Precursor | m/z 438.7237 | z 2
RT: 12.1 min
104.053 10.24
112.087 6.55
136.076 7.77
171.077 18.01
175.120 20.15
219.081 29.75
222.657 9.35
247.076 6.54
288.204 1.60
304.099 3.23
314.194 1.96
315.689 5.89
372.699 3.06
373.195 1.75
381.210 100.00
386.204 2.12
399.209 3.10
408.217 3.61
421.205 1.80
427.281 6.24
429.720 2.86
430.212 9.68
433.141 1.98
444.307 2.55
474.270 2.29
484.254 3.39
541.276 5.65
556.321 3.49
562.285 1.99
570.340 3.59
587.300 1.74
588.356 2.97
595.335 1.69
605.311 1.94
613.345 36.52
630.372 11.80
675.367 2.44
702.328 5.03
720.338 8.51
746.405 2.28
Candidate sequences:
1) DMGELRR	0.99
Mass error: +5.1 ppm
Matched intensity: 75%
Bond coverage: 5 of 6
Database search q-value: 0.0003
Source protein: Phenylacetate--CoA ligase family protein (C3Y92_07680, A0A4P6HKR7)
Peak labels:
381.21	y6(2+)
613.35	y5-NH3
219.08	a2
175.12	y1
630.37	y5
104.05	Imm-M
430.21	p-NH3(2+)
112.09	Imm-R-NH3
247.08	b2
427.28	y3-NH3
315.69	y5(2+)
702.33	b6
556.32	y4-NH3
304.10	b3
372.70	y6-NH3(2+)
429.72	p-H2O(2+)
444.31	y3
433.14	b4
314.19	y2-NH3

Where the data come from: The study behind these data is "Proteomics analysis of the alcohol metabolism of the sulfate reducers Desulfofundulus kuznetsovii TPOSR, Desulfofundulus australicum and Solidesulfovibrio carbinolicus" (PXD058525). Sample conditions: material: cells; genotype: wild type; treatment: electron donor: methanol; dose: 20 mM; medium: sulfate basal medium with cobalt and vitamin B12; time: mid-exponential phase. Protease: trypsin. The measurements used Orbitrap Exploris 480 as the mass spectrometer and HCD for fragmentation.